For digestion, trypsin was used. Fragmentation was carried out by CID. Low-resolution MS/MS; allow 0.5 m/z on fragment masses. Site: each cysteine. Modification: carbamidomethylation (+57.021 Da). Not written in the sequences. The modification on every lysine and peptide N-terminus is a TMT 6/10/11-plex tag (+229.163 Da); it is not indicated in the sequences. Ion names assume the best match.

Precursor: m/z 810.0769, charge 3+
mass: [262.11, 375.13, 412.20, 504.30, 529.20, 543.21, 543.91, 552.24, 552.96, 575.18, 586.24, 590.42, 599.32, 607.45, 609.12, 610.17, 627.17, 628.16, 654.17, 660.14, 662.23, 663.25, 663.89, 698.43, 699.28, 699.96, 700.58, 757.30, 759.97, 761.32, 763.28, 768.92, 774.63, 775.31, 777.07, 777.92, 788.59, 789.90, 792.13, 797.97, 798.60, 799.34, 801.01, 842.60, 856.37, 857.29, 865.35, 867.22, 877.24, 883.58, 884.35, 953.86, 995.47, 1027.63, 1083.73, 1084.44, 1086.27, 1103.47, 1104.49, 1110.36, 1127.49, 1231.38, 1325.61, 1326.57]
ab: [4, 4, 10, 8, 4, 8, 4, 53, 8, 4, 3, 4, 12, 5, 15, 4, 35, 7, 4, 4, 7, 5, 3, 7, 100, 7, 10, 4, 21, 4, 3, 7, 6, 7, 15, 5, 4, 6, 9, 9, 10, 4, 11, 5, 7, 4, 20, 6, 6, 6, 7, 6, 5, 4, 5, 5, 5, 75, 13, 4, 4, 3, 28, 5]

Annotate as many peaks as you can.
262.11 = y(2) +SR, 375.13 = y(3) +L, 504.30 = y(4) +E, 575.18 = y(5) +A, 662.23 = y(6) +S, 763.28 = y(7) +T, 877.24 = y(8) +N, 1103.47 = y(10) +PE, 552.24 = y(10)(2+), 865.35 = y(16)(2+), 529.20 = b(3) +AVE, 586.24 = b(4) +G, 699.28 = b(5) +I, 995.47 = b(8) +PAQ, 599.32 = b(10)(2+) +DS, 1325.61 = b(11) +Q, 1027.63 = b(18)(2+), 1127.49 = b(20)(2+) +LS, 1104.49 = y(10) iso1, 1326.57 = b(11) iso1

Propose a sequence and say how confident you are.
AVEGIPAQDSQPENTSAELSR, probability 0.99